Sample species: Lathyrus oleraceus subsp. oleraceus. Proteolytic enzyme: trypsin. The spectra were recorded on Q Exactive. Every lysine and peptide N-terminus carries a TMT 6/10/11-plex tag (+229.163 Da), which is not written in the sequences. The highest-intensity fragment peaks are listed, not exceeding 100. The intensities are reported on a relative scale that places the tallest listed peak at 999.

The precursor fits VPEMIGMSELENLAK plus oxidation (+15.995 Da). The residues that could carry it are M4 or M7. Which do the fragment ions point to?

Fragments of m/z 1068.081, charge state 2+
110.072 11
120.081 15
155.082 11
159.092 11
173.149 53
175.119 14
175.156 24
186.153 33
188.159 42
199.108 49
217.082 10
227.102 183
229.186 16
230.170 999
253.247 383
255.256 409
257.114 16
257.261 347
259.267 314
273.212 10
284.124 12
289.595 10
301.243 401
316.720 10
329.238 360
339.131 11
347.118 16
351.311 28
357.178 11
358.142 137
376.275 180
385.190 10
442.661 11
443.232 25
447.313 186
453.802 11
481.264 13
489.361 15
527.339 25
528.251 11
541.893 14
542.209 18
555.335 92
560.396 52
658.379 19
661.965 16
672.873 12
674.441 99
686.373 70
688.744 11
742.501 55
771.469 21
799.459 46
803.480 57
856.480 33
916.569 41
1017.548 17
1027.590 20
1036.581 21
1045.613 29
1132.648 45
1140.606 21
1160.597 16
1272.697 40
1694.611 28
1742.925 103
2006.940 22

VPEMIGM[+15.9949]SELENLAK, modified at M7. The ions b4 at 686.373, b5 at 799.459 and b6 at 856.480 fit M7 and not M4.

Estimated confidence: high, 99%
Peaks accounted for: 230.170 [tag ion], 301.243 [a1], 329.238 [b1], 357.178 [internal LEN], 358.142 [internal PEM], 376.275 [y1], 447.313 [y2], 527.339 [a3], 528.251 [internal PEMIG], 555.335 [b3], 560.396 [y3], 658.379 [a4], 674.441 [y4], 686.373 [b4], 771.469 [a5], 799.459 [b5], 803.480 [y5], 856.480 [b6], 916.569 [y6], 1027.590 [y7-H2O], 1045.613 [y7], 1132.648 [y8], 1272.697 [y10-CH4SO], 1742.925 [y14-CH4SO]